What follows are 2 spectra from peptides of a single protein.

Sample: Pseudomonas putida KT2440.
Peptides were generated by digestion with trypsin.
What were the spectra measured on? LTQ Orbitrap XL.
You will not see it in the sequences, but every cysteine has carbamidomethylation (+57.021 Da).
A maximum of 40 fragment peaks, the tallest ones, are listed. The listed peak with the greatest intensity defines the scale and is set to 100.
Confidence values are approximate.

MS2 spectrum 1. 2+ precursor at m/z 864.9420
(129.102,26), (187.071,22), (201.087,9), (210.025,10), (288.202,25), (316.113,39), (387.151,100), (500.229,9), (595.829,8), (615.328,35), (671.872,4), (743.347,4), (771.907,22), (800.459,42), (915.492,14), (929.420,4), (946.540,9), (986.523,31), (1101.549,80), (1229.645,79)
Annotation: 288.202: y2, 800.459: y7, 915.492: y8, 986.523: y9, 1101.549: y10, 1229.645: y11, 615.328: y11(2+), 671.872: y12(2+), 771.907: y14(2+), 187.071: b2, 316.113: b3, 387.151: b4, 500.229: b5, 743.347: b7, 929.420: b9, 201.087: internal-EA
Assignment: ADEAIKDADGNIVELR, probability 0.99

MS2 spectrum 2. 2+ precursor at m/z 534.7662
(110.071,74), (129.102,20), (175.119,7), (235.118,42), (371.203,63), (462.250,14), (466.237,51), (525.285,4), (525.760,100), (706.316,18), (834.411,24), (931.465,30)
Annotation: 175.119: y1, 462.250: y4, 706.316: y6, 834.411: y7, 931.465: y8, 466.237: y8(2+), 235.118: b2, 525.760: precursor-H2O(2+), 110.071: Imm-H
Assignment: HPKEDMGVR, probability 0.99

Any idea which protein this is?
Glutamine--tRNA ligase (glnS, Q88IU5).

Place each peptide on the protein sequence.
HPKEDMGVR (383-391), ADEAIKDADGNIVELR (433-448).

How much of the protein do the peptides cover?
Sequence coverage is 4% (25 of 567 residues).